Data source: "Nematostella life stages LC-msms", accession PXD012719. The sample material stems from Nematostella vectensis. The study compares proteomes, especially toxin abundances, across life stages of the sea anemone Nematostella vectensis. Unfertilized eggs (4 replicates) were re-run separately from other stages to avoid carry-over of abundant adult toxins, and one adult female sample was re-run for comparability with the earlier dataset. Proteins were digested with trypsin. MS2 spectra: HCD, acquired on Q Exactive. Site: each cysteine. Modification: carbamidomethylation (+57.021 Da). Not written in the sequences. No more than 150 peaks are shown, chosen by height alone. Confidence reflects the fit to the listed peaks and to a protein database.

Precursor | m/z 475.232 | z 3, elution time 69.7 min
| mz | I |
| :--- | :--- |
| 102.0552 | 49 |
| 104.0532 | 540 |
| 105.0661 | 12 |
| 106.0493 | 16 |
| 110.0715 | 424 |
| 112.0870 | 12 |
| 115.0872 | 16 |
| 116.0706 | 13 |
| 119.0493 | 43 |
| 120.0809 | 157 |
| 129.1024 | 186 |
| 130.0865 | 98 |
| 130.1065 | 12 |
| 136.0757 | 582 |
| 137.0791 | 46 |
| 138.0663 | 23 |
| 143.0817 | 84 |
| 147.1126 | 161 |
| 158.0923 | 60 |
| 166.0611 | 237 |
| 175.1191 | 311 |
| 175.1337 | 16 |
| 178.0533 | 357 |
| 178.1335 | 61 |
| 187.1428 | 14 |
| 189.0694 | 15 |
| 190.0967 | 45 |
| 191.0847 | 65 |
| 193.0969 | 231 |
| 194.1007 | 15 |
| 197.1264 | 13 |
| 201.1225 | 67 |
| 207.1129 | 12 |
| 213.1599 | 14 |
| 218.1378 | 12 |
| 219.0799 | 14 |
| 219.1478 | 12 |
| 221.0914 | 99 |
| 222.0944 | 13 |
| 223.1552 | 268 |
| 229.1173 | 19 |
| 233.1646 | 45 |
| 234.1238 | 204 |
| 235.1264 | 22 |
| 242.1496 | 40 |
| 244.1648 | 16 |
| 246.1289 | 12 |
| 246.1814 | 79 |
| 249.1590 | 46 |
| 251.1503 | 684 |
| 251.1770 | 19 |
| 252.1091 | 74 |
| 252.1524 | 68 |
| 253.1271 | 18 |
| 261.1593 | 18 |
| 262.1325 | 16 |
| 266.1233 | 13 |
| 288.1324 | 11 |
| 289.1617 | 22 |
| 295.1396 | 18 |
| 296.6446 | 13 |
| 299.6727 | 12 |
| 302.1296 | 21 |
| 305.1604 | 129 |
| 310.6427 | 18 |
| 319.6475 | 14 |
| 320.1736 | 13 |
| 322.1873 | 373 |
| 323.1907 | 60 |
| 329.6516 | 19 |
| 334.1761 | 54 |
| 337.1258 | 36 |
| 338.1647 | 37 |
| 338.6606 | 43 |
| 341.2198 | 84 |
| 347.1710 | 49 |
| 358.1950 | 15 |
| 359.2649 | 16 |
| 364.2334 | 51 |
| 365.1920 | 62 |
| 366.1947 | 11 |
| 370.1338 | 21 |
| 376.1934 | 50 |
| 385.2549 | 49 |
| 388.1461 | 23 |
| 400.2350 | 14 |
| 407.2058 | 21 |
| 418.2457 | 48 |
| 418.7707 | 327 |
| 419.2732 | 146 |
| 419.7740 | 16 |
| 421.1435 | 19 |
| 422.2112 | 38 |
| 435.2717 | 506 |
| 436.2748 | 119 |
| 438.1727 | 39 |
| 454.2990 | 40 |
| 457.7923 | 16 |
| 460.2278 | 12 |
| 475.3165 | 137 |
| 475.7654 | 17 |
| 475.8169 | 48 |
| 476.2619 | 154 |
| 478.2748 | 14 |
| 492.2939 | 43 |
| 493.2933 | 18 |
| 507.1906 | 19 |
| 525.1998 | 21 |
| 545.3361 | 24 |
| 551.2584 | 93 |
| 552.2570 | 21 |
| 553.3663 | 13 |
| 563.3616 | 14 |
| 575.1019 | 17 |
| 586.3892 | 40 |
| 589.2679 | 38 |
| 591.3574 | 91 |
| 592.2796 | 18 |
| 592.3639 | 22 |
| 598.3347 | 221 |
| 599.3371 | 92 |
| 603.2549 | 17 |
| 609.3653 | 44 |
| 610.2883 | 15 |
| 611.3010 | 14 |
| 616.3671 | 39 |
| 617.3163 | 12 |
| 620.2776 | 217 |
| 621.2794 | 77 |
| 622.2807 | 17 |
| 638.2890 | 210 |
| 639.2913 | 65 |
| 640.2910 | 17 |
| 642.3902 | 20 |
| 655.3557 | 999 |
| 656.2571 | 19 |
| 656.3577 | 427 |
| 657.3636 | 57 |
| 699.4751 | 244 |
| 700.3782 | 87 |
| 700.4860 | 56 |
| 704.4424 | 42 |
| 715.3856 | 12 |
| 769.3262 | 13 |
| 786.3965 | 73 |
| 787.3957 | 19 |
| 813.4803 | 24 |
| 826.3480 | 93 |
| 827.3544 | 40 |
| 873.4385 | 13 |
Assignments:
175.1191	y1
322.1873	y2
435.2717	y3
218.1378	y3 2+
598.3347	y4
299.6727	y4 2+
655.3557	y5
786.3965	y6
251.1503	b2
365.1920	b3
422.2112	b4
551.2584	b5
638.2890	b6
319.6475	b6 2+
769.3262	b7
826.3480	b8
158.0923	y1-NH3
305.1604	y2-NH3
418.2457	y3-NH3
620.2776	b6-H2O
310.6427	b6-H2O 2+
223.1552	a2
189.0694	int(MG)
191.0847	int(SM-CO)
193.0969	int(GY-CO)
219.0799	int(SM)
221.0914	int(GY)
233.1646	int(LF-CO)
252.1091	int(HN)
261.1593	int(LF)
334.1761	int(GYL)
388.1461	int(NGES)
438.1727	int(HNGE)
102.0552	immonium E
104.0532	immonium M
110.0715	immonium H
112.0870	immonium R-NH3
120.0809	immonium F
136.0757	immonium Y
137.0791	immonium Y isotope
194.1007	int(GY-CO) isotope
222.0944	int(GY) isotope
252.1524	b2 isotope
323.1907	y2 isotope
366.1947	b3 isotope
436.2748	y3 isotope
552.2570	b5 isotope
599.3371	y4 isotope
621.2794	b6-H2O isotope
622.2807	b6-H2O 2nd isotope
639.2913	b6 isotope
640.2910	b6 2nd isotope
656.3577	y5 isotope
657.3636	y5 2nd isotope
787.3957	y6 isotope
827.3544	b8 isotope
Plausible peptides: {"IHNGESMGYLFR": "99%"}
Modified residues: none
Backbone bonds with an ion: 10 of 11
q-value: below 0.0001
Residues the ladder does not order: I1-H2